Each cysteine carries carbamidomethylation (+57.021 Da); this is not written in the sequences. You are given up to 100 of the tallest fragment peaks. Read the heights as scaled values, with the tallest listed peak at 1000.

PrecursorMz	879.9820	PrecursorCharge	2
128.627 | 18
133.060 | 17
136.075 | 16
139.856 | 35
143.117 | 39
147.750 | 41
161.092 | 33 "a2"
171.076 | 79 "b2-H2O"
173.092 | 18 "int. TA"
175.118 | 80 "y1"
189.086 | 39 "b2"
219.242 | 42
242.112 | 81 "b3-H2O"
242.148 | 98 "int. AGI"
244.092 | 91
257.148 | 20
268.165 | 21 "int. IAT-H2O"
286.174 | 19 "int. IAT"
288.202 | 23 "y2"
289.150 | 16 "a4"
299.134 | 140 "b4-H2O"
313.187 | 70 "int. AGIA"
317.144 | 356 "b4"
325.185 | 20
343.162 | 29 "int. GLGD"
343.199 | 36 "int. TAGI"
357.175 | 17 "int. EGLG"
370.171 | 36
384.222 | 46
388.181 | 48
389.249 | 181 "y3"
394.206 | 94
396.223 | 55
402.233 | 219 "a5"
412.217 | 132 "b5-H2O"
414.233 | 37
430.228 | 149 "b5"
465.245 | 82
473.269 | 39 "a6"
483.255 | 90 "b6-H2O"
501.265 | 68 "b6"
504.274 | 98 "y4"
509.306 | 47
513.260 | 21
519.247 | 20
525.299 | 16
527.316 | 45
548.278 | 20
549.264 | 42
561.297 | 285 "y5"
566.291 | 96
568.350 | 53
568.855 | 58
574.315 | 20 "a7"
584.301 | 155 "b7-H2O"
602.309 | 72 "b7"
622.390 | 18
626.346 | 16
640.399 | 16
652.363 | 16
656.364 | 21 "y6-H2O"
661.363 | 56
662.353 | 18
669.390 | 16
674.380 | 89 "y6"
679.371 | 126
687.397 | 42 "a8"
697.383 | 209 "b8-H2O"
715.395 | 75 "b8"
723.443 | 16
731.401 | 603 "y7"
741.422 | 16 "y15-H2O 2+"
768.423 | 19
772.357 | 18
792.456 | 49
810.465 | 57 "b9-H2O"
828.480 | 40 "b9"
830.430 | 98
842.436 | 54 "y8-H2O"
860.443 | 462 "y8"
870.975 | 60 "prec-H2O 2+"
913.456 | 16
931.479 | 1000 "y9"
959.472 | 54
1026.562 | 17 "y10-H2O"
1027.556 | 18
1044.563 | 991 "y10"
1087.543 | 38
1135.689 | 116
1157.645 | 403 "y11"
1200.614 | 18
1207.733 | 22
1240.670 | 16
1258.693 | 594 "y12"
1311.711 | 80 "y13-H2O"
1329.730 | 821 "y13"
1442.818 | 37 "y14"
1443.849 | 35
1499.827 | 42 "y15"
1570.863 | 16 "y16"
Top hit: STAGIATLLAEGLGDTLR (0.99)
PTMs: none; Matched intensity: 81%; Cleavages seen: 16 of 17; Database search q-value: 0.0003; Measured neutral mass: 1757.949 Da

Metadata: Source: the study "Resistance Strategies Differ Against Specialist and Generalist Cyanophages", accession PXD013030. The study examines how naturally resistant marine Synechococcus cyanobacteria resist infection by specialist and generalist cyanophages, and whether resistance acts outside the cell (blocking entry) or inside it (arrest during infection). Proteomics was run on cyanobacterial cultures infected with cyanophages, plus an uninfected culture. Recorded for this sample: organism: Synechococcus; treatment: cyanophage infection. Protein cleavage by trypsin. The mass spectrometer used was Q Exactive, with HCD as the fragmentation method.